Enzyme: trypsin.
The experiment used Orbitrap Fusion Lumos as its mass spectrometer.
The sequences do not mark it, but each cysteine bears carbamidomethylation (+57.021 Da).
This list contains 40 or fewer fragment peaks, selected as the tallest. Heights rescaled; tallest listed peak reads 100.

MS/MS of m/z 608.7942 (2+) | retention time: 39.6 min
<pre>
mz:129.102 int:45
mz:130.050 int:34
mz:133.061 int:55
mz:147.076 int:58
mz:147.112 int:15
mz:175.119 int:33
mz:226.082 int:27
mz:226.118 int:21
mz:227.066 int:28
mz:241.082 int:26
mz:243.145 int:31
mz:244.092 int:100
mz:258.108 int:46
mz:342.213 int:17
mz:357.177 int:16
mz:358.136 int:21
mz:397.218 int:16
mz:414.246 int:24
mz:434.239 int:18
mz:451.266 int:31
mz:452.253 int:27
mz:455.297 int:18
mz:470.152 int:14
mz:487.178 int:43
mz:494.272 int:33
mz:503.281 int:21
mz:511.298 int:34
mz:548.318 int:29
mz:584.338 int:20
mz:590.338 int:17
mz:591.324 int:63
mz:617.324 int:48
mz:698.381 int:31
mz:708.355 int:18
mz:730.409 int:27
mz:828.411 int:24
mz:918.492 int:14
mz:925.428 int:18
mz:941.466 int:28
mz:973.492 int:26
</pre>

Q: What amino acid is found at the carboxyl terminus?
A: Q = glutamine.

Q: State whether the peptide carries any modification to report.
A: Nope.

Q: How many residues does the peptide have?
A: Peptide length = 10 residues.

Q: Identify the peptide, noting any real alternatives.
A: {"DQNEINKVEQ": 0.99}

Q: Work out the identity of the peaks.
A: 147.076 -> y1 +Q, 503.281 -> y4 +KVE, 617.324 -> y5 +N, 730.409 -> y6 +I, 973.492 -> y8 +NE, 244.092 -> b2 +DQ, 358.136 -> b3 +N, 487.178 -> b4 +E, 941.466 -> b8, 130.050 -> y1-17, 258.108 -> y2-18, 357.177 -> y3-18, 226.082 -> b2-18, 227.066 -> b2-17, 470.152 -> b4-17, 243.145 -> int(NK), 342.213 -> int(NKV), 455.297 -> int(INKV)

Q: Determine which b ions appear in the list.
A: b2, b3, b4 and b8.